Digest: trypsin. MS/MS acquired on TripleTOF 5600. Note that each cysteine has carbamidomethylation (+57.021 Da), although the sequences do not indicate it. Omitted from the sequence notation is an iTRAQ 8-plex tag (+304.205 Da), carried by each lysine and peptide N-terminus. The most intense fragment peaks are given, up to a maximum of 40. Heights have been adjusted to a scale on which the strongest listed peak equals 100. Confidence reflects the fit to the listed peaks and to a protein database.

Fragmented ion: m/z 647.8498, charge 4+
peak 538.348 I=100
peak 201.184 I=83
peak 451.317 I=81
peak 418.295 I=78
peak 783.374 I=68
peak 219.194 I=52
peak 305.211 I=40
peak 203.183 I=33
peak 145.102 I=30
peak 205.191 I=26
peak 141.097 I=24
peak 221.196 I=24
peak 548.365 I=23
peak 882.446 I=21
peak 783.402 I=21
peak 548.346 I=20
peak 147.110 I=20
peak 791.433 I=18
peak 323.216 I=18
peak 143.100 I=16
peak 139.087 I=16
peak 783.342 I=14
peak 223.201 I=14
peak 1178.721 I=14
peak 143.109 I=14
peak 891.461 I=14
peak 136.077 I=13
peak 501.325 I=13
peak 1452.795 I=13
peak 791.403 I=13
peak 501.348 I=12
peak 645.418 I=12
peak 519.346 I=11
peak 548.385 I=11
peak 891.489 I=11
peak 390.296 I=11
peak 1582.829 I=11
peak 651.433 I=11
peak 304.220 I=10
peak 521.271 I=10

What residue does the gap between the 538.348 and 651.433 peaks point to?
The spacing comes out at 113.085. That corresponds to leucine or isoleucine (L/I), residue mass 113.084.

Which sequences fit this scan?
LTQEDKEEIENLSK (99%)

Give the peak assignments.
| m/z | ion |
|---|---|
| 451.317 | y1 |
| 538.348 | y2 |
| 651.433 | y3 |
| 418.295 | b1 |
| 519.346 | b2 |
| 891.461 | b5 |
| 1452.795 | b7 |
| 791.433 | b8^2 |
| 501.325 | b2-H2O |
| 390.296 | a1 |
| 305.211 | intact tag |

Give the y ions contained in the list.
y1, y2 and y3.

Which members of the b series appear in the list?
b1, b2, b5, b7 and b8.